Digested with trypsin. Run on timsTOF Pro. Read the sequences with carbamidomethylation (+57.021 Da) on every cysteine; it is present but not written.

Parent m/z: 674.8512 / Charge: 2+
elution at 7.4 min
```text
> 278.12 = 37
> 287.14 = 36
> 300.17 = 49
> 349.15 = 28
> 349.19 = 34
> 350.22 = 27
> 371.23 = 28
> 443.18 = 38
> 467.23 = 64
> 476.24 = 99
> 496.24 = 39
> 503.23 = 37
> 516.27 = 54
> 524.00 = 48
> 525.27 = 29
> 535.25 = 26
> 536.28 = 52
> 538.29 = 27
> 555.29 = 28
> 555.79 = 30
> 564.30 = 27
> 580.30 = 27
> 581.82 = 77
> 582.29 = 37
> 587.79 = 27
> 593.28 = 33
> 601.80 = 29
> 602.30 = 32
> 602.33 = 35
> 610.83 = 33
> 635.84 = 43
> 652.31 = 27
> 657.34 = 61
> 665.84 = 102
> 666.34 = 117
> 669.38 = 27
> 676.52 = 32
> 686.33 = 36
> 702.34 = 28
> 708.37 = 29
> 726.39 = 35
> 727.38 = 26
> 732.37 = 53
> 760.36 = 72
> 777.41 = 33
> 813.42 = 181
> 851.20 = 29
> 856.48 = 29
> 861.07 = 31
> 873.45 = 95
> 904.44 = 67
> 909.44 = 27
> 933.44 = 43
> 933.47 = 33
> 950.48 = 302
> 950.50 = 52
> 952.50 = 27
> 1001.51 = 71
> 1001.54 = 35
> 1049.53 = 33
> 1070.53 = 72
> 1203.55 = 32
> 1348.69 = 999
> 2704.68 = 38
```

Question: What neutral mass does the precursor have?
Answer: M = (m/z − 1.00728) × 2 = 1347.688 Da.

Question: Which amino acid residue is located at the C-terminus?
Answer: Lysine (K)

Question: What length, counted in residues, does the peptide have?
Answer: 12 residues long.

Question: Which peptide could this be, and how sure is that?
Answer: ADLVHSHIQSNK (99%)

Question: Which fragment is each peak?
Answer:
int LVH: 350.22
y8-NH3++: 467.23
y4: 476.24
y9-H2O++: 516.27
y9++: 525.27
b5: 536.28
y10++: 581.82
b11-NH3++: 593.28
b11++: 601.80
b11++ isotope: 602.30
precursor-H2O++: 665.84
precursor-NH3++: 666.34
y6-H2O: 708.37
y6: 726.39
a7: 732.37
b7: 760.36
y7: 813.42
b8: 873.45
y8-NH3: 933.47
y8: 950.48
b9: 1001.51
y9: 1049.53
b10-H2O: 1070.53
precursor: 1348.69

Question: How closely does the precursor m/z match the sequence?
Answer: Compared with the calculated m/z (674.8520), the error amounts to -1.2 ppm.